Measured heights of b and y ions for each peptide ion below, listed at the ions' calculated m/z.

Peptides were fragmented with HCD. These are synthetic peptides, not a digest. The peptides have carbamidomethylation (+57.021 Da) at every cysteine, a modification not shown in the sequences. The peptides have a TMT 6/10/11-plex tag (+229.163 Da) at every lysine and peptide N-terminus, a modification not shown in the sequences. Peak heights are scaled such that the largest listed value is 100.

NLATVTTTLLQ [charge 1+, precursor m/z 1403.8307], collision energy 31
147.076 2 y1
260.160 3 y2
344.213 28 b1
457.297 46 b2
528.334 72 b3
629.382 99 b4
728.450 100 b5
829.498 69 b6
930.546 38 b7
1031.593 48 b8
1144.677 34 b9
1257.762 36 b10

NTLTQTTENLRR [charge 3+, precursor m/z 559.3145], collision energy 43
166.114 2 y2²⁺
175.119 84 y1
222.656 2 y3²⁺
331.220 3 y2
344.213 32 b1
394.722 5 y6²⁺
445.261 100 b2
509.275 3 y8²⁺
558.347 46 y4
559.798 4 y9²⁺
616.341 3 y10²⁺
659.393 18 b4
666.865 3 y11²⁺
687.390 3 y5
751.412 3 b11²⁺
787.451 6 b5
788.437 4 y6
888.499 1 b6
889.485 3 y7
1118.591 2 y9

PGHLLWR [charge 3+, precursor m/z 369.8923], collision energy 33
175.119 29 y1
261.155 31 b3²⁺
317.697 4 b4²⁺
327.223 2 b1
361.198 33 y2
362.716 3 y5²⁺
384.244 100 b2
474.282 68 y3
521.303 52 b3
587.366 47 y4
634.387 3 b4
781.447 4 y6

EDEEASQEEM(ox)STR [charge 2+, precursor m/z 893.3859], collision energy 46
175.119 69 y1
276.167 40 y2
359.213 33 b1
363.199 31 y3
474.240 100 b2
603.282 55 b3
732.325 93 b4
803.362 57 b5
890.394 31 b6
1018.453 19 b7
1147.495 17 b8
1276.538 4 b9

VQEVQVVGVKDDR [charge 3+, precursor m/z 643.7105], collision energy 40
175.119 77 y1
290.146 100 y2
329.239 37 b1
405.173 6 y3
457.297 34 b2
459.764 5 y6²⁺
509.298 5 y7²⁺
558.832 3 y8²⁺
586.340 82 b3
622.862 3 y9²⁺
672.396 6 y10²⁺
685.408 44 b4
736.917 2 y11²⁺
762.431 10 y4
762.979 2 b10²⁺
800.946 6 y12²⁺
813.467 51 b5
820.493 11 b11²⁺
861.499 7 y5
878.006 10 b12²⁺
912.535 17 b6
918.521 20 y6
1011.604 7 b7
1017.589 16 y7
1068.625 5 b8
1116.657 10 y8
1167.693 3 b9
1244.716 6 y9
1343.784 4 y10
1472.827 2 y11
1600.886 3 y12

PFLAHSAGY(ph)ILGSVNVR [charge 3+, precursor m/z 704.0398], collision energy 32
175.119 10 y1
274.187 3 y2
388.230 6 y3
398.239 32 b5²⁺
441.755 42 b6²⁺
474.291 6 b2
477.274 16 b7²⁺
487.299 4 y4
505.785 39 b8²⁺
574.331 11 y5
627.299 100 b9²⁺
631.352 62 y6
658.413 54 b4
683.842 41 b10²⁺
726.853 7 y13²⁺
740.384 15 b11²⁺
744.436 57 y7
768.894 3 b12²⁺
795.471 13 b5
857.520 23 y8
882.503 4 b6
968.500 4 b16²⁺
1100.550 9 y9
1157.571 25 y10
1228.609 18 y11
1315.641 13 y12

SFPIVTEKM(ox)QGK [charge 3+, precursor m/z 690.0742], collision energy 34
317.202 66 b1
376.276 16 y1
433.297 26 y2
464.271 100 b2
533.328 22 y5²⁺
561.356 20 y3
597.849 7 y6²⁺
648.373 13 y7²⁺
674.407 32 b4
680.916 43 b8²⁺
697.908 10 y8²⁺
708.391 8 y4
754.433 9 b9²⁺
773.476 16 b5
802.976 53 y10²⁺
818.463 3 b10²⁺
874.524 7 b6
876.510 12 y11²⁺
1003.566 9 b7
1295.739 2 y7

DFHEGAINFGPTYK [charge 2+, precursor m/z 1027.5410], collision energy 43
345.197 100 b1
376.276 43 y1
492.266 54 b2
539.339 26 y2
629.324 47 b3
640.387 5 y3
737.440 24 y4
758.367 33 b4
794.461 28 y5
815.389 43 b5
886.426 35 b6
941.529 10 y6
999.510 5 b7
1055.572 8 y7
1113.553 10 b8
1296.715 3 y10